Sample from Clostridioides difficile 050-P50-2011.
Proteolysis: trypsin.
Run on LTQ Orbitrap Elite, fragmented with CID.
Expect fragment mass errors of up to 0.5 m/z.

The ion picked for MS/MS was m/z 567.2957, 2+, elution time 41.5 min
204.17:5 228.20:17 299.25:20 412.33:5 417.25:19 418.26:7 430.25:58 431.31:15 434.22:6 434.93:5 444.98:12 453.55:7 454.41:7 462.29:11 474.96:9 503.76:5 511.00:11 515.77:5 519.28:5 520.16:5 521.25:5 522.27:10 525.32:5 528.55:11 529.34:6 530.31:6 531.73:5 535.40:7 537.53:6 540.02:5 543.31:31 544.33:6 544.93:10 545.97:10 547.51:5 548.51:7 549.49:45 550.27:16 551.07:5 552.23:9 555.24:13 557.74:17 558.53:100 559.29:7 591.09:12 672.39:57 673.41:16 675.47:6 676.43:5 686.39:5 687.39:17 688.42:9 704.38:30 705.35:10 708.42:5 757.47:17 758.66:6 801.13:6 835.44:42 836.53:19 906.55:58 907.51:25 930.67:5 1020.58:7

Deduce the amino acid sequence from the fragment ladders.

The precursor appears at m/z 567.2957 with charge 2+; its neutral mass is 1132.577 Da.

Take water plus a proton (19.018) as the start and read the y series from the C-terminus:
y2 204.17: +185.15 = a gap, perhaps A + N, or G + K/Q
y4 430.25: +226.08 = a gap, perhaps E + P, or L/I + L/I
y5 543.31: +113.06 = L/I
y6 672.39: +129.08 = E
y7 835.44: +163.05 = Y
y8 906.55: +71.11 = A
y9 1020.58: +114.03 = N
Remainder from the last y ion to MH+: 113.00 = L/I

b ladder as read from the N-terminus, with a proton (1.007) as the base:
b2 228.20: +227.19 = a gap, perhaps A + R, or K/Q + V, or L/I + N
b3 299.25: +71.05 = A
b4 462.29: +163.04 = Y
b6 704.38: +242.09 = a gap, perhaps E + L/I, or K/Q + N

These singly charged ions give only part of the sequence: LNAYEL{226.08}{185.15}. L = Leu or Ile.

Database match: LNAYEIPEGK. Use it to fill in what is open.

226.08: PE, 226.095 by calculation
185.15: GK, 185.116 by calculation
Peptide mass: 1132.576 Da (calculated).

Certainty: high
Peak assignments: 558.53 -> precursor-H2O 2+, 430.25 -> y4, 906.55 -> y8, 672.39 -> y6, 835.44 -> y7, 543.31 -> y5, 704.38 -> b6, 907.51 -> y8 isotope, 299.25 -> b3, 836.53 -> y7 isotope, 228.20 -> b2, 687.39 -> b6-NH3, 673.41 -> y6 isotope, 431.31 -> y4 isotope, 444.98 -> y8-H2O 2+, 462.29 -> b4, 511.00 -> y9 2+, 705.35 -> b6 isotope, 688.42 -> b6-NH3 isotope, 1020.58 -> y9, 434.22 -> a4, 544.33 -> y5 isotope, 204.17 -> y2, 525.32 -> y5-H2O, 412.33 -> y4-H2O, 686.39 -> b6-H2O